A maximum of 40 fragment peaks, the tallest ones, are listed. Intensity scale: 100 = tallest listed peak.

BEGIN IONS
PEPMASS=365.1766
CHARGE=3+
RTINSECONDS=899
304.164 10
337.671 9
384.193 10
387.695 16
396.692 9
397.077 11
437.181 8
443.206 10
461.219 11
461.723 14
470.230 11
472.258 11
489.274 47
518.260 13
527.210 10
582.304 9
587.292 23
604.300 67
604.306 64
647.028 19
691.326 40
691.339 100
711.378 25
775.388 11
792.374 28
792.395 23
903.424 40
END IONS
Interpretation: TAETSN[Deamidated]GKER
Match confidence: near certain
Close rivals: none found
PTMs: deamidation on N6
Matched intensity: 51%
Stretches of unproven order: T1-A2, G7-K8, E9-R10
Assigned peaks:
304.164,y2
489.274,y4
604.306,y5
691.339,y6
792.395,y7
396.692,y7++
461.219,y8++
472.258,y4-NH3
387.695,y7-H2O++
903.424,y8-H2O

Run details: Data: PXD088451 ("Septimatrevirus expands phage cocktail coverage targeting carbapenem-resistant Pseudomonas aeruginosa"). Digestion: trypsin. MS used: timsTOF HT.